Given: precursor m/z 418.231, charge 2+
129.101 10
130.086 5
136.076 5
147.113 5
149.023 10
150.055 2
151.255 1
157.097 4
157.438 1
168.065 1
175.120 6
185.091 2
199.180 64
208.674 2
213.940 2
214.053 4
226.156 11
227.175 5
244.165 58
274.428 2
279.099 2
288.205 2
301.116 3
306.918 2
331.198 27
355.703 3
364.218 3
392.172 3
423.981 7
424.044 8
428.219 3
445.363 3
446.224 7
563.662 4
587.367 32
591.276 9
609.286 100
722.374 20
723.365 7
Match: LLYDSPK
Conf.: secure
Elemental formula: C39H62N8O12; Theoretical neutral mass: 834.4487 Da; Share of listed intensity explained: 75%; Cleavages seen: 6 of 6; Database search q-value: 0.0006; Order taken from the database: none
Matched peaks: 147.11 = y1 | 244.17 = y2 | 331.20 = y3 | 446.22 = y4 | 609.29 = y5 | 722.37 = y6 | 227.18 = b2 | 129.10 = y1-H2O | 130.09 = y1-NH3 | 226.16 = y2-H2O | 591.28 = y5-H2O | 199.18 = a2 | 157.10 = int. SP-CO | 185.09 = int. SP | 279.10 = int. YD | 136.08 = immonium Y

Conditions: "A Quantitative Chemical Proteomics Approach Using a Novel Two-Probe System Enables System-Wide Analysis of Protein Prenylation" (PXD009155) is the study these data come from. Species in the dataset: Homo sapiens and Mus musculus. Digestion: trypsin. The instrument used was Q Exactive.